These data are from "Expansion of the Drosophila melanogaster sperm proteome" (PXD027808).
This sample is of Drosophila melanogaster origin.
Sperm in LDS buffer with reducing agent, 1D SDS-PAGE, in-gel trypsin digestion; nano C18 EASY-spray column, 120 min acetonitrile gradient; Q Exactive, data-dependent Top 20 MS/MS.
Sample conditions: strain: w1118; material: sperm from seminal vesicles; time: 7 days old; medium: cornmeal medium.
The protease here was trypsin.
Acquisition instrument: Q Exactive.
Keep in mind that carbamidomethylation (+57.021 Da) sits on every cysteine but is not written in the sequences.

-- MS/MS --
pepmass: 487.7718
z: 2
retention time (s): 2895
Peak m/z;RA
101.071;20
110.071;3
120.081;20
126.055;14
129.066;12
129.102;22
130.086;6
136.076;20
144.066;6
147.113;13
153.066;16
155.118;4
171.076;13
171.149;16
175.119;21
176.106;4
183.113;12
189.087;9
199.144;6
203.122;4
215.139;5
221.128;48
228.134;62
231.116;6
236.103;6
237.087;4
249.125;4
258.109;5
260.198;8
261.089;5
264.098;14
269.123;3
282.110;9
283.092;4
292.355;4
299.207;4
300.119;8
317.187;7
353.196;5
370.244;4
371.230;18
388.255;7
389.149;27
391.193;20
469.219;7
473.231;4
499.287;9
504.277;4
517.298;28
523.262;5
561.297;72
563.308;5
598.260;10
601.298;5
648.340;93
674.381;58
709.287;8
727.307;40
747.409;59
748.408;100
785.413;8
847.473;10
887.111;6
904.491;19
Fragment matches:
- y(1), 147.11
- y(2), 260.20
- y(3), 388.26
- y(4), 517.30
- y(5), 648.34
- y(6), 747.41
- b(2), 129.07
- b(3), 228.13
- y(1)-H2O, 129.10
- y(1)-NH3, 130.09
- y(3)-H2O, 370.24
- y(3)-NH3, 371.23
- y(4)-H2O, 499.29
- a(2), 101.07
- internal MEQ, 389.15
Ranking:
1. AGVVMEQLK	0.99
Mods: none; Calculated monoisotopic mass: 973.5267 Da; Error: +2.5 ppm; Explained intensity: 36%; Bonds covered: 7 of 8; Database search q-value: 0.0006; Order taken from the database: A1-G2